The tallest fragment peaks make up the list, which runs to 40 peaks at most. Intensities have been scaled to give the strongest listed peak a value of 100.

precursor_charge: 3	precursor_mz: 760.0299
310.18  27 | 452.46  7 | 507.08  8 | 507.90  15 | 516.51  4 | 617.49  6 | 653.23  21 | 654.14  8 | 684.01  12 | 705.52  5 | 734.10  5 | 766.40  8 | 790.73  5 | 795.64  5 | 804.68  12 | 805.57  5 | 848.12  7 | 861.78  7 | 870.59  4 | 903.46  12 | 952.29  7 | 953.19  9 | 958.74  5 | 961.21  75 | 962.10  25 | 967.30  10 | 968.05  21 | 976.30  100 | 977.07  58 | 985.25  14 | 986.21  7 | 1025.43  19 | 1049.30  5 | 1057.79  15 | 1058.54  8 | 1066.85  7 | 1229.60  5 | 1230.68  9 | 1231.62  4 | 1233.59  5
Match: QTKPEVQYASDQHINNDYK
Probability: 99%
Theoretical neutral mass: 2277.0662 Da
Explained intensity: 58%
From protein: Uncharacterized protein (mhp537, Q600B9)
Position in protein: 151-169
Organism: Mesomycoplasma hyopneumoniae
Observed mass: 2277.068 Da
Order not fixed by the main ion series: Q1-T2, P4-E5, V6-A9, S10-D11, N16-D17, Y18-K19
Peak labels:
- 310.18: y2 +YK
- 653.23: y5 +NND
- 766.40: y6 +I
- 903.46: y7 +H
- 452.46: y7 2+
- 516.51: y8 2+ +Q
- 1233.59: y10 +SD
- 617.49: y10 2+
- 848.12: y14 2+
- 961.21: y16 2+ +PE
- 1025.43: y17 2+ +K
- 684.01: y17 3+
- 870.59: b15 2+
- 985.25: b17 2+ +ND
- 1229.60: b11-H2O
- 804.68: b14-H2O 2+
- 976.30: b17-H2O 2+
- 654.14: y5 iso1

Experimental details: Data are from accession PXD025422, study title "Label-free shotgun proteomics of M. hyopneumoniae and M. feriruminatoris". Organisms in this study: Mesomycoplasma hyopneumoniae 232 and Mycoplasma feriruminatoris. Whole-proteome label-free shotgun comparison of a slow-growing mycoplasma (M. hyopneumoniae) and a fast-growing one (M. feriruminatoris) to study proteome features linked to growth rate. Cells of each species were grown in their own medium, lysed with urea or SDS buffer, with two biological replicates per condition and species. Experimental condition: strain: 232; material: cells; medium: Hayflick medium without glucose with 0.5% sodium pyruvate; time: 48 h growth. The proteins underwent trypsin digestion. For these measurements the instrument was LTQ Orbitrap Velos and fragmentation was done by CID. Fragment masses are of low resolution, good to about 0.5 m/z.